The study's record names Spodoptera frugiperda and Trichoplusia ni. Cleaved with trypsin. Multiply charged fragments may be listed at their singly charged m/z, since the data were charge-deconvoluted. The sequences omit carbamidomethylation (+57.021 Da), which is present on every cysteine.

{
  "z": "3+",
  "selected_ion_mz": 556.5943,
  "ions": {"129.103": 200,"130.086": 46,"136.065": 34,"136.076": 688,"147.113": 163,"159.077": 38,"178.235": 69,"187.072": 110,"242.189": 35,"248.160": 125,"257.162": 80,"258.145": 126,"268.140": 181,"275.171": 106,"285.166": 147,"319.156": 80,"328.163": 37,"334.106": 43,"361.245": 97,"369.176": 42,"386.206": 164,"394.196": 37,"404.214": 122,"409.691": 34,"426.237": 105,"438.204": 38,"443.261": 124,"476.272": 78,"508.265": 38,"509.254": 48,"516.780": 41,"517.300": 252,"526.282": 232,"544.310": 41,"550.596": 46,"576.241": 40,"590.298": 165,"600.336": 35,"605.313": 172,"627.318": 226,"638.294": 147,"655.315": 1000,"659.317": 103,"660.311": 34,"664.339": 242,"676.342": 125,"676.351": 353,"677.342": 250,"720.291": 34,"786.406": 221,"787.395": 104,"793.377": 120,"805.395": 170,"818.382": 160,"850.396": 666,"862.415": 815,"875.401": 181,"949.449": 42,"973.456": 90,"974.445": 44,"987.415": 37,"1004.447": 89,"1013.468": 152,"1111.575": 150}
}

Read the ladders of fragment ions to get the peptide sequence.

The neutral mass of the precursor (m/z 556.5943, 3+) is 1666.761 Da.

The y series is read from the C-terminus and starts from water plus a proton (19.018):
y1 147.113: +128.095 = K
y2 275.171: +128.058 = Q
y3 404.214: +129.043 = E
y4 517.300: +113.086 = L/I
y5 664.339: +147.039 = M(+15.99)
y6 793.377: +129.038 = E
y7 850.396: +57.019 = G
y8 1013.468: +163.072 = Y
Last y ion to MH+: 654.30 = a gap that this step does not resolve

b-ion series, N-terminus onward, starting at 1.007 (a proton):
b2 285.166: +284.159 = tentatively Q + R, order unknown
b 526.282: +241.116 = a gap that this step does not resolve
b 655.315: +129.033 = E
b 818.382: +163.067 = Y
b 875.401: +57.019 = G
b 1004.447: +129.046 = E

The steps fix (284.159 Da)(241.116 Da)EYGEM[+15.9949]LEQK, where a mass stands for residues that they leave open. L = Leu or Ile.

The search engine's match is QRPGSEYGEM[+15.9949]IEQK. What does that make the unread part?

QR weighs 284.160, for the gap of 284.159.
PGS weighs 241.106, for the gap of 241.116.
Peptide mass: 1666.762 Da (calculated).

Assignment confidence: confident, 99%
Peak annotations: 147.11 -> y1, 275.17 -> y2, 404.21 -> y3, 517.30 -> y4, 664.34 -> y5, 793.38 -> y6, 850.40 -> y7, 1013.47 -> y8, 285.17 -> b2, 526.28 -> b5, 655.32 -> b6, 328.16 -> b6++, 818.38 -> b7, 409.69 -> b7++, 875.40 -> b8, 438.20 -> b8++, 1004.45 -> b9, 576.24 -> b10++, 129.10 -> y1-H2O, 130.09 -> y1-NH3, 257.16 -> y2-H2O, 258.15 -> y2-NH3, 386.21 -> y3-H2O, 600.34 -> y5-CH4SO, 786.41 -> y7-CH4SO, 268.14 -> b2-NH3, 508.27 -> b5-H2O, 509.25 -> b5-NH3, 638.29 -> b6-NH3, 319.16 -> b6-H2O++, 987.42 -> b9-NH3, 627.32 -> a6, 550.60 -> parent-H2O+++, 159.08 -> int. GE-CO, 187.07 -> int. GE, 334.11 -> int. GEM[+15.9949], 136.08 -> imm Y